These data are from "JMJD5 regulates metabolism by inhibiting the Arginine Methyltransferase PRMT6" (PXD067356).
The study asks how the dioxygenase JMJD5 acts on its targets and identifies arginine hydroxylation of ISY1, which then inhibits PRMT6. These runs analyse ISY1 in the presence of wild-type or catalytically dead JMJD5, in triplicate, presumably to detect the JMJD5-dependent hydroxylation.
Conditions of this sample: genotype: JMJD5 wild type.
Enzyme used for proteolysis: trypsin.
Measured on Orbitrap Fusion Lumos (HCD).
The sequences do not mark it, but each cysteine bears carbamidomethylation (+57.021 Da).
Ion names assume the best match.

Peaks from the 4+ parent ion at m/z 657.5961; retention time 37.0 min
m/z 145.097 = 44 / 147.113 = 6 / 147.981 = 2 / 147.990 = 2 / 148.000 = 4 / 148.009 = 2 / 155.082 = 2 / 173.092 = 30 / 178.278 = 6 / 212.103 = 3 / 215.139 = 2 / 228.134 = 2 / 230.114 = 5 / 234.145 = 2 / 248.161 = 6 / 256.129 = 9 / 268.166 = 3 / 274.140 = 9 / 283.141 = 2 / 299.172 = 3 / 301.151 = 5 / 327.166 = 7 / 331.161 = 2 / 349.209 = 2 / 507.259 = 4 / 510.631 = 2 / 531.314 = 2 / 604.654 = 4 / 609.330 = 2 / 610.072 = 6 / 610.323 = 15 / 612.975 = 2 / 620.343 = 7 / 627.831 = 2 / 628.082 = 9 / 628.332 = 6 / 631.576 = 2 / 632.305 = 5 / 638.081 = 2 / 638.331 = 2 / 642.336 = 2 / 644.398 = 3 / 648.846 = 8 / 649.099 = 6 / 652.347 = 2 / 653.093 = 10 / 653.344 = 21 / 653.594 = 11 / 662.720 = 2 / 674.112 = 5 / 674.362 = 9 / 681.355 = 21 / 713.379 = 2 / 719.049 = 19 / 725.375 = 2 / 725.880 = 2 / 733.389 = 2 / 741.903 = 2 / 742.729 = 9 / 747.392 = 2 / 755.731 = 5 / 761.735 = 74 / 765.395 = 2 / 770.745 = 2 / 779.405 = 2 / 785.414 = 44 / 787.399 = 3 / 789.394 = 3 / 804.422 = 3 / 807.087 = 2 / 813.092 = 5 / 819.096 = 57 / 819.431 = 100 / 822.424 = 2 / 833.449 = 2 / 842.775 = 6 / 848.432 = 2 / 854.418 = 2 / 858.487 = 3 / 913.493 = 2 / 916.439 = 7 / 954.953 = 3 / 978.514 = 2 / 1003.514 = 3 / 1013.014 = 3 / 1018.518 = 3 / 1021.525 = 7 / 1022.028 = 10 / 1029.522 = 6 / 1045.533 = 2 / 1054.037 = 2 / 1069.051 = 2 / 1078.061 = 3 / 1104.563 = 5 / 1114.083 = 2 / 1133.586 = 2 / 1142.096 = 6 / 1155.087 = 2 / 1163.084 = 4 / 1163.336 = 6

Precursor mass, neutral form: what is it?
2626.355 Da [(m/z − 1.00728) × 4].

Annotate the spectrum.
145.10 is a2 | 147.11 is y1 | 155.08 is b2-H2O | 173.09 is b2 | 212.10 is internal TAG-H2O | 215.14 is internal LT | 230.11 is internal TAG | 248.16 is y2 | 256.13 is b3-H2O | 274.14 is b3 | 301.15 is internal ATAG | 327.17 is b4-H2O | 349.21 is y3 | 609.33 is y17³⁺ | 620.34 is y12²⁺ | 652.35 is y18³⁺ | 653.09 is prec-H2O⁴⁺ | 653.34 is prec-NH3⁴⁺ | 653.59 is prec-NH3⁴⁺+i | 681.36 is y19³⁺ | 719.05 is y20³⁺ | 725.38 is y7 | 733.39 is y14-NH3²⁺ | 741.90 is y14²⁺ | 742.73 is y21³⁺ | 761.74 is y22³⁺ | 785.41 is y23³⁺ | 819.10 is y24³⁺ | 819.43 is y24³⁺+i | 842.78 is y25³⁺ | 848.43 is y16-NH3²⁺ | 913.49 is y17²⁺ | 1013.01 is y19-NH3²⁺ | 1021.53 is y19²⁺ | 1022.03 is y19²⁺+i | 1078.06 is y20²⁺ | 1133.59 is y22-NH3²⁺ | 1142.10 is y22²⁺

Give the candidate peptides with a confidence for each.
1) TATAGAISELTESRLRSGTGAFTTTK, near certain

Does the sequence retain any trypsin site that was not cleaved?
2, C-terminal to R14 and R16.